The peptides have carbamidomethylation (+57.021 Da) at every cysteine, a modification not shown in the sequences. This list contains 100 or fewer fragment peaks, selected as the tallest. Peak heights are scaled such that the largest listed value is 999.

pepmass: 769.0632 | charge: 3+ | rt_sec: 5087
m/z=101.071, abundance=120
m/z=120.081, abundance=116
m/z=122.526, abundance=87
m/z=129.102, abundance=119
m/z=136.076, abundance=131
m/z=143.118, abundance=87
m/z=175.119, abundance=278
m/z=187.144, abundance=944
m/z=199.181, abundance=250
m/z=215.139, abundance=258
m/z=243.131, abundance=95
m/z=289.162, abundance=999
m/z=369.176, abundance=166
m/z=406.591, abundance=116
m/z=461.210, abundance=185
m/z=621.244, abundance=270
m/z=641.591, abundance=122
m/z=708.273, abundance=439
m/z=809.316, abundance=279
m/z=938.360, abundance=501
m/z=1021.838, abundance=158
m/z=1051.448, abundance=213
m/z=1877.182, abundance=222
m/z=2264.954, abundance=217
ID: TLDGISSGIAIILLETSCGDNR, good, 90%
PTMs: only the fixed ones | Chemical formula: C96H165N27O36S | Backbone bonds with an ion: 9 of 21 | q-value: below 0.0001 | Observed mass: 2304.168 Da | Order not shown by the fragments: T1-L2, D3-L13, G19-D20
Explained peaks:
mz,ion
175.119,y1
187.144,a2
215.139,b2
289.162,y2
369.176,b4-H2O
461.210,y4
621.244,y5
708.273,y6
809.316,y7
938.360,y8
1051.448,y9

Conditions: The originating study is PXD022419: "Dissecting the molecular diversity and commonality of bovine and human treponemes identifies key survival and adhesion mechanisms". Comparative genomics of bovine digital dermatitis treponemes, human treponemes and a bovine gastrointestinal treponeme, supported by shotgun proteomics of the sequenced strains grown in routine culture. Proteomes were used to confirm expression of genes unique to bovine strains, such as the phosphate utilisation cluster and the mannuronic acid sugar pathway. Sample conditions: material: cell pellet. Enzyme used for proteolysis: trypsin. Spectra from Q Exactive.